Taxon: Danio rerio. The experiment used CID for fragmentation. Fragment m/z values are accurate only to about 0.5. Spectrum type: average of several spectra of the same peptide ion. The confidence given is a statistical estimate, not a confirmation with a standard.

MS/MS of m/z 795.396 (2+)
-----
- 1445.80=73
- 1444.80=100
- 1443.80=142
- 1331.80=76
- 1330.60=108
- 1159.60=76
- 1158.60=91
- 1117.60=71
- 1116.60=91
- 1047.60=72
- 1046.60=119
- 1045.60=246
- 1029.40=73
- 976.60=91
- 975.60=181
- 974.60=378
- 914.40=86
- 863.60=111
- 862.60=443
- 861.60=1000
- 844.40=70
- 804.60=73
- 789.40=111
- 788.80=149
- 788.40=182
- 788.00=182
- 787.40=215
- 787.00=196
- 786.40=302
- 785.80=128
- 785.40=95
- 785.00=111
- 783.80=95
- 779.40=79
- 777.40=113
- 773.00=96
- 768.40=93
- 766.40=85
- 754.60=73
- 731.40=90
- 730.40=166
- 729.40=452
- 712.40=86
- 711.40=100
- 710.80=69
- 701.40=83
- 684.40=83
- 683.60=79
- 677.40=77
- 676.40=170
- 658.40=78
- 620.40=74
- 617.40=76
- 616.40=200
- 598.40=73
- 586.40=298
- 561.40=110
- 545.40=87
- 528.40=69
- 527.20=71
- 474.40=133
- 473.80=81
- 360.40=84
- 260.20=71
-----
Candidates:
1. AC[+57.0215]AELALGQDSDVLK [99%]
Modifications: carbamidomethylation on C2 | Chemical formula: C66H112N18O25S | Matched intensity: 60% | Bonds covered: 10 of 14 | Residues whose order the peaks leave open: A1-E4, D12-V13
Peak labels: 260.20 y2+ | 474.40 y4+ | 561.40 y5+ | 676.40 y6+ | 804.60 y7+ | 861.60 y8+ | 974.60 y9+ | 1045.60 y10+ | 1158.60 y11+ | 545.40 b5+ | 616.40 b6+ | 729.40 b7+ | 914.40 b9+ | 1029.40 b10+ | 1116.60 b11+ | 1330.60 b13+ | 1443.80 b14+ | 658.40 y6-H2O+ | 844.40 y8-NH3+ | 527.20 b5-H2O+ | 598.40 b6-H2O+ | 711.40 b7-H2O+ | 768.40 b8-H2O+ | 701.40 a7+ | 617.40 b6+ isotope | 677.40 y6+ isotope | 730.40 b7+ isotope | 862.60 y8+ isotope | 975.60 y9+ isotope | 1046.60 y10+ isotope | 1117.60 b11+ isotope | 1159.60 y11+ isotope | 1444.80 b14+ isotope